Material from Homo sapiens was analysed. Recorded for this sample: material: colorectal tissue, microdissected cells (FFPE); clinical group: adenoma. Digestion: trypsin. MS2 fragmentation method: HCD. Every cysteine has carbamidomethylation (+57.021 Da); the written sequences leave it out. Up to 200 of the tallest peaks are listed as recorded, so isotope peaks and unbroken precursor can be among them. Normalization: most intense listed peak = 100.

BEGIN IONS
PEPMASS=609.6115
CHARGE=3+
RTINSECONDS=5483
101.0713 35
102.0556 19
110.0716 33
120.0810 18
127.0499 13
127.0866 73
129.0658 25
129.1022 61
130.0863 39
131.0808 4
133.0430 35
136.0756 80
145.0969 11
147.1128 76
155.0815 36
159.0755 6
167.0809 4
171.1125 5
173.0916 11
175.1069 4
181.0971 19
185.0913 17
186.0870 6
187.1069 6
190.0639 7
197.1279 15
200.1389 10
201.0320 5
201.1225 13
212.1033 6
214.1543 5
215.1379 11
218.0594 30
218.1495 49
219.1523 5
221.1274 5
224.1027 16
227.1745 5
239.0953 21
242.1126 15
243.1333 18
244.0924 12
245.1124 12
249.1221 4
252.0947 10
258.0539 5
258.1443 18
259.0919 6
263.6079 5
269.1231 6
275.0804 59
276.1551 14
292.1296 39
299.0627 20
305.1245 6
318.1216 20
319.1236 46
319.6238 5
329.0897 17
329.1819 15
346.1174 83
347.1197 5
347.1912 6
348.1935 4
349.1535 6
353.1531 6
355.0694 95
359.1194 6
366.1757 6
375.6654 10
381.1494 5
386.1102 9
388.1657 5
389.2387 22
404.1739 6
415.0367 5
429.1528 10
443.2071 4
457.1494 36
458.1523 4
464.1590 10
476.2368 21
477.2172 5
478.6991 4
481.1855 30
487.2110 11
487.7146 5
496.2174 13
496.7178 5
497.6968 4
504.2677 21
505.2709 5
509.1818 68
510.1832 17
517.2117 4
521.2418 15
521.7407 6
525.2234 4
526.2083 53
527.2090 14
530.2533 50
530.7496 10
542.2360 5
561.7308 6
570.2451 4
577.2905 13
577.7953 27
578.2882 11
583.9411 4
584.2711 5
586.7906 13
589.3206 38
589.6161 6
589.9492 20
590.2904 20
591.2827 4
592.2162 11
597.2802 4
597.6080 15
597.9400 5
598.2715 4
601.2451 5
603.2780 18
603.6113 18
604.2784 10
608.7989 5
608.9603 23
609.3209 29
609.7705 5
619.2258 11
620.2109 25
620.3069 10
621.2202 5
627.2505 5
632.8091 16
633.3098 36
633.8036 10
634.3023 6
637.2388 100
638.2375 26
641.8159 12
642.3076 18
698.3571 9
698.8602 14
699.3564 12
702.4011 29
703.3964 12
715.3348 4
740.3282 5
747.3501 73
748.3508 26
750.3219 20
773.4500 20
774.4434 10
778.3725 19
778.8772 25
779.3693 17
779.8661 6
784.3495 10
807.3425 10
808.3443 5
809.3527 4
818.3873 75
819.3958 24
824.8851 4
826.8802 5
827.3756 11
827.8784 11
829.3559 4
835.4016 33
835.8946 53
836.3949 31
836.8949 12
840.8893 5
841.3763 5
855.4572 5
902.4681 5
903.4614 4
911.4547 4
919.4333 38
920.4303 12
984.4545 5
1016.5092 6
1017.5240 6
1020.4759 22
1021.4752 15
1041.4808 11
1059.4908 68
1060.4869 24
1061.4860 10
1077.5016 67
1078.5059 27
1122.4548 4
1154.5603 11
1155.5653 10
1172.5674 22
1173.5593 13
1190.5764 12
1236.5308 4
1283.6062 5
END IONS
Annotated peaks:
101.0713 immonium Q
102.0556 immonium E
129.0658 internal GA
129.1022 y1-H2O
130.0863 y1-NH3
131.0808 internal GT-CO
133.0430 a1
136.0756 immonium Y
145.0969 internal TA-CO
147.1128 y1
155.0815 internal TA-H2O
159.0755 internal GT
171.1125 internal IG
173.0916 internal TA
186.0870 internal AN
190.0639 a2
215.1379 internal LE-CO
218.0594 b2
243.1333 internal LE
244.0924 internal NE
258.1443 y2-H2O
275.0804 b3
276.1551 y2
292.1296 internal YQ
318.1216 a4
346.1174 b4
347.1197 b4 M+1
359.1194 internal NED
389.2387 y3
481.1855 a5
504.2677 y4
505.2709 y4 M+1
509.1818 b5
510.1832 b5 M+1
530.2533 y10-H2O²⁺
586.7906 y11-H2O²⁺
619.2258 b6-H2O
620.2109 b6-NH3
621.2202 b6-NH3 M+1
633.3098 y5
637.2388 b6
638.2375 b6 M+1
747.3501 y6
748.3508 y6 M+1
750.3219 b7
807.3425 b8
808.3443 b8 M+1
809.3527 b8 M+2
818.3873 y7
819.3958 y7 M+1
824.8851 y16-H2O²⁺
919.4333 y8
920.4303 y8 M+1
1020.4759 y9
1021.4752 y9 M+1
1059.4908 y10-H2O
1060.4869 y10-H2O M+1
1061.4860 y10-H2O M+2
1077.5016 y10
1078.5059 y10 M+1
1172.5674 y11-H2O
1190.5764 y11
Suggested sequence: CGGAYQIGTTANEDLEK (confident)
Mass error: -1.4 ppm
Intensity explained: 50%
Cleavages seen: 15 of 16
Source protein: NBAS subunit of NRZ tethering complex (NBAS, A2RRP1)
Position in protein: 1453-1469
Residues the ladder does not order: C1-G2